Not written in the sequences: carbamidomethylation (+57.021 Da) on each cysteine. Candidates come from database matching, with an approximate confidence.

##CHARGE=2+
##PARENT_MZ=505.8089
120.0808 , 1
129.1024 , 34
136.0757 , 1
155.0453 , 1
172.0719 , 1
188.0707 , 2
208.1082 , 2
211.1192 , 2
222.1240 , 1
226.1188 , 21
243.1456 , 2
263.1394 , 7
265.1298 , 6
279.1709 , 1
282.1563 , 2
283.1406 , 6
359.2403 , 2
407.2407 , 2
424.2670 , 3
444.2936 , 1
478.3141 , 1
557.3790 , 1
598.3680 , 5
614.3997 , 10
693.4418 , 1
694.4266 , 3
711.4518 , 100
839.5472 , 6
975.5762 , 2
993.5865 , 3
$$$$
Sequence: GNKPGLRVGL
P(correct): 99%
Modified residues: none
Molecular formula: C44H79N15O12
Precursor mass error: -0.0 ppm
Explained intensity: 59%
Fragment matches: b2-NH3 = 155.0453; b2 = 172.0719; internal NK = 243.1456; b3-H2O = 282.1563; b3-NH3 = 283.1406; internal PGLR = 424.2670; y4 = 444.2936; y5 = 557.3790; y6 = 614.3997; y7-NH3 = 694.4266; y7 = 711.4518; y8 = 839.5472

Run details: The origin of the sample is Caenorhabditis elegans. Experimental condition: strain: syp-4::ha(ie29); gfp::cosa-1(meIs8); genotype: HA-tagged SYP-4, GFP-tagged COSA-1; material: meiotic nuclei from germline; time: young adult (48 hours after L1); medium: peptone-enriched nematode growth medium with E. coli OP50; treatment: bait: anti-HA antibody (SYP-4::HA); extract: anti-HA immunoprecipitation, in-gel digestion. Cleaved with chymotrypsin.